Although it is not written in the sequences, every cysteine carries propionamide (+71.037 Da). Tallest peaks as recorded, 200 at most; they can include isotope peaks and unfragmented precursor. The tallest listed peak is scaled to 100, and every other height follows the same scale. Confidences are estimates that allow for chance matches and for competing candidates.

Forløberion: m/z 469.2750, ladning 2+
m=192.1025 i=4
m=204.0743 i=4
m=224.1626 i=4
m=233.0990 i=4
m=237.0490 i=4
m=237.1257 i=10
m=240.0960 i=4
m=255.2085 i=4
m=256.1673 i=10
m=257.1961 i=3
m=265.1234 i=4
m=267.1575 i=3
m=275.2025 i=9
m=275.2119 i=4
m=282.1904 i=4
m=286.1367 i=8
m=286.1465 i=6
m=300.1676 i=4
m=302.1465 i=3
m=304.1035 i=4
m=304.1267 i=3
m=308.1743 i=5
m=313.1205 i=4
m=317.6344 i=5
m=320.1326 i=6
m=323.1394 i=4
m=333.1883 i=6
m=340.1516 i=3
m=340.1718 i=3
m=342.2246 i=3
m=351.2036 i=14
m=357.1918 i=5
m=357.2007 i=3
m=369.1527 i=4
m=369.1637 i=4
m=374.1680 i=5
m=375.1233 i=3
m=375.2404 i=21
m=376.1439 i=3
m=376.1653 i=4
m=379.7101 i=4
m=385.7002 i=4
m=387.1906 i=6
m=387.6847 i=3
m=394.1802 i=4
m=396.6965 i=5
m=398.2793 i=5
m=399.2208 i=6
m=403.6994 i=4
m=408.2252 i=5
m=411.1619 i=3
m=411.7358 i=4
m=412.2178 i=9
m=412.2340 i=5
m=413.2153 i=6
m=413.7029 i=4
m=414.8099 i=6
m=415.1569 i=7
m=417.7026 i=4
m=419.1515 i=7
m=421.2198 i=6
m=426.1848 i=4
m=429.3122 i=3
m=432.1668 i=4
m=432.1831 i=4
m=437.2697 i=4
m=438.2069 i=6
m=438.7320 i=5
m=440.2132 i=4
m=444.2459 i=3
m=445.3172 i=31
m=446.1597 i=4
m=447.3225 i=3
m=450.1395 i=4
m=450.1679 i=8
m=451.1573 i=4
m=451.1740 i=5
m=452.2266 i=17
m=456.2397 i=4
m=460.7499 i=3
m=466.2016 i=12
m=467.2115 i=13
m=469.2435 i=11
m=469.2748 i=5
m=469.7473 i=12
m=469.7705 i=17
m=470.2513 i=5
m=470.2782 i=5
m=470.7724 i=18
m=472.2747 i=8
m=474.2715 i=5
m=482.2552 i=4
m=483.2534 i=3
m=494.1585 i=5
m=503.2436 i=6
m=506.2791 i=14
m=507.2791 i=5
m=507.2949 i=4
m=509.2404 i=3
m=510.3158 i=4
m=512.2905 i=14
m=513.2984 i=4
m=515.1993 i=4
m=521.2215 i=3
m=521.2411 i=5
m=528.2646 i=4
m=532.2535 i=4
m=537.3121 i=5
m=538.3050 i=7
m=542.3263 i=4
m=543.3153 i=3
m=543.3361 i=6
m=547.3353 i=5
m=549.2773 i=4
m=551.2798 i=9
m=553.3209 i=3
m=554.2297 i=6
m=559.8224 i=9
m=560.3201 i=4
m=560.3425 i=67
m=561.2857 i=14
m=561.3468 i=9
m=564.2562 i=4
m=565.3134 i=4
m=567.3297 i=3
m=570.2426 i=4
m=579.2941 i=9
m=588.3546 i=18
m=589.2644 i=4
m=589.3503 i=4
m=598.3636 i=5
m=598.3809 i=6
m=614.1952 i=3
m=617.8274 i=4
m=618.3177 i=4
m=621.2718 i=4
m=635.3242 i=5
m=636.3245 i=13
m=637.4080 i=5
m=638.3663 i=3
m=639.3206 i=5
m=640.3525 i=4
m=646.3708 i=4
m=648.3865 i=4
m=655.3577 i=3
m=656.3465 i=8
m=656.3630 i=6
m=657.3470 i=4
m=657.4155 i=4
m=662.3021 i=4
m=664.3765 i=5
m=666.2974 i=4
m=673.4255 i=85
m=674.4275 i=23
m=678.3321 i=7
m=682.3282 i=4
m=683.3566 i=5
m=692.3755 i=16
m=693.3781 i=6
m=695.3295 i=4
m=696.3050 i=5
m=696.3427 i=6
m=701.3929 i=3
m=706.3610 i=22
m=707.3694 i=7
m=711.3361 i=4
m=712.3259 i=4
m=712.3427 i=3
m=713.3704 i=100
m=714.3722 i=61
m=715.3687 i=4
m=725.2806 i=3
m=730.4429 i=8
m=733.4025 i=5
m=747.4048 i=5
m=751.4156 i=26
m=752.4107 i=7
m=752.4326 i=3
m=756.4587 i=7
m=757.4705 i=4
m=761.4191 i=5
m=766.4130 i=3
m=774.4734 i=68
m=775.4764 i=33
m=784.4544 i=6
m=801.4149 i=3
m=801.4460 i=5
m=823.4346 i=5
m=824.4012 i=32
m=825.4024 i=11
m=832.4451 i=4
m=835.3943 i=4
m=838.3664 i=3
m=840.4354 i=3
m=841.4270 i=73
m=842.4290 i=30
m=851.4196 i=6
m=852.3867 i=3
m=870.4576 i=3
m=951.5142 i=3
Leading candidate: YTIDGLKK
Confidence: 0.99
Lower-ranked matches: none in contention
Elemental formula: C43H72N10O13 | Precursor mass error: +7.9 ppm | Share of listed intensity explained: 21% | Backbone bonds with an ion: 5 of 7 | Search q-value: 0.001 | Protein match: Serine/threonine-protein kinase DCLK1 (DCLK1, O15075) | Location: 109-116 | Protein's organism: Homo sapiens | Precursor neutral mass: 936.535 Da
Marked peaks: 237.1257 = a2, 257.1961 = y2-18, 265.1234 = b2, 275.2119 = y2, 387.1906 = int. TIDG, 445.3172 = y4, 469.2748 = parent(2+), 542.3263 = y5-18, 543.3153 = y5-17, 560.3425 = y5, 561.3468 = y5+i, 673.4255 = y6, 674.4275 = y6+i, 756.4587 = y7-18, 774.4734 = y7, 775.4764 = y7+i

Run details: Source species: Homo sapiens. Sample conditions: material: cerebral cortex; clinical group: Alzheimer disease; extract: sarkosyl-insoluble fraction. Proteins were proteolysed with trypsin. These spectra were measured on timsTOF Pro.